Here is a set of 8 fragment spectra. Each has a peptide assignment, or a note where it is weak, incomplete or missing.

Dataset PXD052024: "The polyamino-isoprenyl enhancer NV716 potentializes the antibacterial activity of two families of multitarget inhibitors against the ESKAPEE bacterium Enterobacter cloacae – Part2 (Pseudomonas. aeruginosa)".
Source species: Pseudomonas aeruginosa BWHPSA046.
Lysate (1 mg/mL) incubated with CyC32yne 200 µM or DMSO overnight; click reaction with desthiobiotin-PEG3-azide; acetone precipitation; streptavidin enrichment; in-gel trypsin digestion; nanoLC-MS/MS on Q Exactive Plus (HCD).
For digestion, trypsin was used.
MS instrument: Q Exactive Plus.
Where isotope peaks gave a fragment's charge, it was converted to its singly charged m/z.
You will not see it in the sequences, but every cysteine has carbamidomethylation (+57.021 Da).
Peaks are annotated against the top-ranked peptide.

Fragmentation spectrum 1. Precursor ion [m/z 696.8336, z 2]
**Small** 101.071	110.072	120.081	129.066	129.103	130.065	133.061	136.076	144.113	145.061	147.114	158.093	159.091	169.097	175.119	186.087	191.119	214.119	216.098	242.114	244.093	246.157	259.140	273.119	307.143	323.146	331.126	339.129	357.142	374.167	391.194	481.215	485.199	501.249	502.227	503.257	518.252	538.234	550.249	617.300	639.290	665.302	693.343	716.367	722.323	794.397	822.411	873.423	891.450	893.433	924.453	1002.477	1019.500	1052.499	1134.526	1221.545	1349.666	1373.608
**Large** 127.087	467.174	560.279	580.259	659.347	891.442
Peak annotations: 101.071 = immonium Q; 129.103 = y1-H2O; 144.113 = a1; 147.114 = y1; 216.098 = internal DQ-CO; 242.114 = b2-NH3; 244.093 = internal DQ; 259.140 = b2; 307.143 = y2; 331.126 = internal SDQ; 357.142 = b3-NH3; 374.167 = b3; 467.174 = y3; 485.199 = b4-NH3; 501.249 = y8-H2O++; 502.227 = b4; 580.259 = y4; 693.343 = y5; 794.397 = y6; 873.423 = y7-H2O; 891.442 = y7; 1002.477 = y8-NH3; 1019.500 = y8; 1134.526 = y9
Leading candidate: K[+43.0058]SDQPTLICCK, strong
Formula: C56H97N17O20S2 | Calculated mass: 1391.6537 Da | Bond coverage: 9 of 10

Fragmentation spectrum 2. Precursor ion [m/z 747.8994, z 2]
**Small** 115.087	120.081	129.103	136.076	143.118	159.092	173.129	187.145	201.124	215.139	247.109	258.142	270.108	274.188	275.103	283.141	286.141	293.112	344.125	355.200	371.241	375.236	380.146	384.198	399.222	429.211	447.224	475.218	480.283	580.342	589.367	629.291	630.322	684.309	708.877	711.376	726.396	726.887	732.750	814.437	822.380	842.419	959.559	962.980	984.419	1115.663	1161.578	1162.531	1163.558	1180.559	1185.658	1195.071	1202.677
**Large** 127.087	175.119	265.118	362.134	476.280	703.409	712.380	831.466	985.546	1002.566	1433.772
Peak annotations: 136.076 = immonium Y; 173.129 = internal SI-CO; 175.119 = y1; 187.145 = internal LT-CO; 201.124 = internal SI; 215.139 = internal LT; 265.118 = a2; 274.188 = y2; 275.103 = b2-H2O; 293.112 = b2; 362.134 = b3-H2O; 375.236 = y3; 380.146 = b3; 475.218 = b4-H2O; 476.280 = y4; 589.367 = y5; 703.409 = y6; 814.437 = y7-NH3; 831.466 = y7; 985.546 = y8-NH3; 1002.566 = y8; 1115.663 = y9; 1185.658 = y10-NH3; 1202.677 = y10
Leading candidate: EYSIK[+43.0058]QNLTTVR, strong
Formula: C64H107N19O22 | Calculated mass: 1493.7838 Da | Bond coverage: 10 of 11 | From protein: Protein translocase subunit SecD (secD, Q9HXI1)

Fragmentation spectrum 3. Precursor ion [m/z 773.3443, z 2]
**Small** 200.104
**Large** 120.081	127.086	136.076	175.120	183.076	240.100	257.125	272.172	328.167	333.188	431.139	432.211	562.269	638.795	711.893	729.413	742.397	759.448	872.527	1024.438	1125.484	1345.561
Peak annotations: 120.081 = immonium F; 136.076 = immonium Y; 175.120 = y1; 183.076 = b2-NH3; 200.104 = b2; 240.100 = b3-NH3; 257.125 = b3; 562.269 = y4; 1024.438 = y8; 1125.484 = y9; 1345.561 = y11
Leading candidate: AQGYTAEDFNWSR picked at isotope +1, very strong
Formula: C68H93N19O23 | Calculated mass: 1543.6692 Da | Bond coverage: 6 of 12 | From protein: Guanidinobutyrase (gbuA, Q9I3S3)

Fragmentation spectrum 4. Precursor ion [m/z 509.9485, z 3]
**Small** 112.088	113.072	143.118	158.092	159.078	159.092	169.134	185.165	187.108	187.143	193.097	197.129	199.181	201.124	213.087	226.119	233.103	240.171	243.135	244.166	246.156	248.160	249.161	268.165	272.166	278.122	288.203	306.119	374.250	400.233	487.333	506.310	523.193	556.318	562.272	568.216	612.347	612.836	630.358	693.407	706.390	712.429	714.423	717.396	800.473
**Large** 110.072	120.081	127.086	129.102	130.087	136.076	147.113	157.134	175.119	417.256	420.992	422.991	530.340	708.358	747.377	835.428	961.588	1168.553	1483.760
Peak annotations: 110.072 = immonium H; 112.088 = immonium R-NH3; 136.076 = immonium Y; 157.134 = a2; 158.092 = y1-NH3; 175.119 = y1; 246.156 = y2; 400.233 = y3-NH3; 417.256 = y3; 506.310 = b5; 530.340 = y4; 693.407 = y5; 706.390 = b7; 835.428 = b8
Leading candidate: ALIHAAEEYLK[+43.0058]AR, strong
Formula: C68H110N20O20 | Calculated mass: 1526.8205 Da | Bond coverage: 7 of 12 | From protein: Dihydrolipoyl dehydrogenase (lpdV, Q9I1L9)

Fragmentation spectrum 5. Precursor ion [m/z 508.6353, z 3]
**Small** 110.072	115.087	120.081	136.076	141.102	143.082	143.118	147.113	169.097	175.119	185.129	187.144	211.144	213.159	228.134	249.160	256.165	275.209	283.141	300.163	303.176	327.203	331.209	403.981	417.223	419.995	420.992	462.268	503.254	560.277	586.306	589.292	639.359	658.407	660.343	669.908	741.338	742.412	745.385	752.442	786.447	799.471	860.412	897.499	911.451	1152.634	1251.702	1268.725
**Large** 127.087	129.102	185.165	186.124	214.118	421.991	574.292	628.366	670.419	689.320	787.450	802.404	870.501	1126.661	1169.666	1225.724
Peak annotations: 115.087 = a2; 129.102 = y1-H2O; 143.082 = b2; 147.113 = y1; 256.165 = b3; 275.209 = y2; 327.203 = y7-NH3++; 670.419 = y7; 799.471 = y8; 870.501 = y9; 1152.634 = y12-NH3; 1169.666 = y12; 1251.702 = y13-NH3; 1268.725 = y13
Leading candidate: AALVGAK[+43.0058]AEGGPALKK, strong
Formula: C67H118N20O20 | Calculated mass: 1522.8831 Da | Bond coverage: 8 of 15 | From protein: DNA-directed RNA polymerase subunit beta (rpoB, Q51561)

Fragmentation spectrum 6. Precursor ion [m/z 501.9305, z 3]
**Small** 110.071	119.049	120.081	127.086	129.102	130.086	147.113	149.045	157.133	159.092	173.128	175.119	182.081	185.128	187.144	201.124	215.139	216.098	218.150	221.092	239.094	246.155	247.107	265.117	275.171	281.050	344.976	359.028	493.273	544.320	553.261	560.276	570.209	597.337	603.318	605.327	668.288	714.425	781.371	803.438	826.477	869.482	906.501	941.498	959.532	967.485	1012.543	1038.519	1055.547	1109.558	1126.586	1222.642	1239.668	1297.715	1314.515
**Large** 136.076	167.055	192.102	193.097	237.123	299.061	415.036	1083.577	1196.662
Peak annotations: 110.071 = immonium H; 129.102 = y1-H2O; 130.086 = y1-NH3; 136.076 = immonium Y; 147.113 = y1; 201.124 = y2-NH3; 218.150 = y2; 237.123 = a2; 247.107 = b2-H2O; 265.117 = b2; 597.337 = y5; 869.482 = y7; 967.485 = y8-NH3; 1038.519 = y9-NH3; 1055.547 = y9; 1109.558 = y10-NH3; 1126.586 = y10; 1222.642 = y11-NH3; 1239.668 = y11
Leading candidate: YTLAADTK[+43.0058]HEIAK, moderate

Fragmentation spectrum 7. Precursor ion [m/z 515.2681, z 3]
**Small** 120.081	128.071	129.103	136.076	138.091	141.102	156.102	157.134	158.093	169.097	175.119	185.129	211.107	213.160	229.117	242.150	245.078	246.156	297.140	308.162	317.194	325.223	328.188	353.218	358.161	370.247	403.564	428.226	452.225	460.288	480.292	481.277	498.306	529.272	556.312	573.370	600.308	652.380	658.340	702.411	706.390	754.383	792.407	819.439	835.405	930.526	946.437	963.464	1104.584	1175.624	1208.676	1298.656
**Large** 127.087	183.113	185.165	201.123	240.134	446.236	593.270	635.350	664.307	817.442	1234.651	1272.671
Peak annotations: 158.093 = y1-NH3; 175.119 = y1; 201.123 = a2; 211.107 = b2-H2O; 229.117 = b2; 240.134 = internal PAA; 246.156 = y2; 297.140 = y5++; 308.162 = b3-H2O; 317.194 = y3; 353.218 = internal PAAI; 428.226 = y4-H2O; 446.236 = y4; 481.277 = internal PAAIQ; 529.272 = y5-CH4SO; 593.270 = y5; 600.308 = y6-CH4SO; 652.380 = internal PAAIQK[+43.0058]; 658.340 = y12++; 664.307 = y6; 835.405 = y7; 946.437 = y8-NH3; 963.464 = y8; 1298.656 = b12
Leading candidate: EVPAAIQK[+43.0058]AM[+15.9949]EAAR, strong
Formula: C64H110N20O22S | Calculated mass: 1542.7824 Da | Bond coverage: 9 of 13 | From protein: Small ribosomal subunit protein uS5 (rpsE, Q9HWF2)

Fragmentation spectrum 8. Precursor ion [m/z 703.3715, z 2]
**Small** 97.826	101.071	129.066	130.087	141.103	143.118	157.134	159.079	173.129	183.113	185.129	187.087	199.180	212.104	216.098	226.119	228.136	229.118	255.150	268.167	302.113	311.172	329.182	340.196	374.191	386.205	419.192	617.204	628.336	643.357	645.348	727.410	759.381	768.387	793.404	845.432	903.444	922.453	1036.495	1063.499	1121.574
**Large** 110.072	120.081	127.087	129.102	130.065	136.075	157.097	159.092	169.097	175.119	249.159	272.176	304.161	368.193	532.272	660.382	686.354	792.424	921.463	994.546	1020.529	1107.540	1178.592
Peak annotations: 120.081 = immonium F; 129.102 = a2; 157.097 = b2; 175.119 = y1; 228.136 = b3; 304.161 = y2; 329.182 = internal AGTV; 368.193 = b5-H2O; 386.205 = b5; 419.192 = y3; 532.272 = y4; 628.336 = y5-NH3; 645.348 = y5; 792.424 = y6; 903.444 = y7-H2O; 921.463 = y7; 1020.529 = y8; 1121.574 = y9; 1178.592 = y10
Leading candidate: VGAGTVEFLLDER, very strong
Formula: C62H100N16O21 | Calculated mass: 1404.7249 Da | Bond coverage: 11 of 12